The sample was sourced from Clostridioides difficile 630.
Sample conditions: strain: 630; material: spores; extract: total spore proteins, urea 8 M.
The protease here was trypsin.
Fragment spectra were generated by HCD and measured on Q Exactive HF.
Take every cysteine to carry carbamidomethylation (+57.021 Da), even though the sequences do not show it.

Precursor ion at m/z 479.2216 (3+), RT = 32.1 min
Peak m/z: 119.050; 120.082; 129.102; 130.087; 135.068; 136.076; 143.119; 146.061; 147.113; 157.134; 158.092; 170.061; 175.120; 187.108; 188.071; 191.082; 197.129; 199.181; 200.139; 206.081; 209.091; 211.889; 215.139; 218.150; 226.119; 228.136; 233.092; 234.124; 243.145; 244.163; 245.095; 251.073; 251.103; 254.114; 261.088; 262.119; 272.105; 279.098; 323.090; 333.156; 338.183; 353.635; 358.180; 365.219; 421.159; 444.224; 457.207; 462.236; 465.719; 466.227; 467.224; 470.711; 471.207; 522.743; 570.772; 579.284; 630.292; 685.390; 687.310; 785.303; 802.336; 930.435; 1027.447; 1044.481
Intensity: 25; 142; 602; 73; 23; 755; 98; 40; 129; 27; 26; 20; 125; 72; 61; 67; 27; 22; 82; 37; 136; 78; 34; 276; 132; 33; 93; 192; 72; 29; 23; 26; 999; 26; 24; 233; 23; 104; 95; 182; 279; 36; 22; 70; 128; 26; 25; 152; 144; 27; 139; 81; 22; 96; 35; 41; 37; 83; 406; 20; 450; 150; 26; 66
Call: DYINKN[Deamidated]GYEYR (secure, 99%)
Modifications: deamidation on N6
Chemical formula: C64H90N16O22
Calculated mass: 1434.6416 Da
Precursor mass error: +1.0 ppm
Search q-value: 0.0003
Protein's organism: Clostridioides difficile
Neutral mass: 1434.643 Da
Fragment annotation: y1 +R (175.12) | y2 +Y (338.18) | y3 +E (467.22) | y4 +Y (630.29) | y5 +G (687.31) | y6 +N[Deamidated] (802.34) | y7 +K (930.44) | y7²⁺ (465.72) | y8 +N (1044.48) | y8²⁺ (522.74) | y9²⁺ +I (579.28) | b2 +DY (279.10) | y1-NH3 (158.09) | y6-NH3 (785.30) | y7-NH3²⁺ (457.21) | y8-NH3 (1027.45) | y9-NH3²⁺ (570.77) | b2-H2O (261.09) | a2 (251.10) | internal-IN-CO (200.14) | internal-IN (228.14) | internal-NK (243.15) | imm(Y) (136.08)